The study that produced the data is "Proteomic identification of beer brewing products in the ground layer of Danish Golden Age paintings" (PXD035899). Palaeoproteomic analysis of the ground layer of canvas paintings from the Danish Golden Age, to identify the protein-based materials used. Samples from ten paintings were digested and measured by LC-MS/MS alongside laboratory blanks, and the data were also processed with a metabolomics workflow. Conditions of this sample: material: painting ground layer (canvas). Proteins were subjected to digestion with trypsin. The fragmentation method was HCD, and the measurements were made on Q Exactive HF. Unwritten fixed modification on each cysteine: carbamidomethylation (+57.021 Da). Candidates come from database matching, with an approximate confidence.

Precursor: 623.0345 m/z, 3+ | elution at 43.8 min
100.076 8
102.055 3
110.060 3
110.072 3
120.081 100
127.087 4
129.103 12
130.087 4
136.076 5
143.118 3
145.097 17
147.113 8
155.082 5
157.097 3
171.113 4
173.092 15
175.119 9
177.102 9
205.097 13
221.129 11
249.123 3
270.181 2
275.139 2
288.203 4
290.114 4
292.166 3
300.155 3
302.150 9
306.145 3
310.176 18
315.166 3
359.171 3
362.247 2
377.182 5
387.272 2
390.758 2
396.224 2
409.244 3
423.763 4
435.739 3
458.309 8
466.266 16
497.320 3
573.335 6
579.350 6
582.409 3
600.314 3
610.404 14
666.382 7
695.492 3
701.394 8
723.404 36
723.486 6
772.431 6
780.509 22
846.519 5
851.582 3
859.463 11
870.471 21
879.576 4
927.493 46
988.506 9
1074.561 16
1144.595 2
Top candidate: RLVAGLLGVESAQDAVIR
Posterior probability: 0.99
Next best: none
PTMs: none | Theoretical neutral mass: 1866.0687 Da | Share of listed intensity explained: 24% | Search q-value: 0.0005 | Neutral mass: 1866.082 Da | Residues the ladder does not order: R1-G5
Interpreted peaks:
* 102.055 = immonium E
* 127.087 = b(2)-NH3(2+)
* 175.119 = y(1)
* 270.181 = LGV internal
* 288.203 = y(2)
* 362.247 = b(7)(2+)
* 387.272 = y(3)
* 390.758 = b(8)(2+)
* 458.309 = y(4)
* 497.320 = b(5)
* 573.335 = y(5)
* 582.409 = a(6)
* 610.404 = b(6)
* 695.492 = a(7)
* 701.394 = y(6)
* 723.486 = b(7)
* 772.431 = y(7)
* 780.509 = b(8)
* 851.582 = a(9)
* 859.463 = y(8)
* 879.576 = b(9)
* 988.506 = y(9)
* 1144.595 = y(11)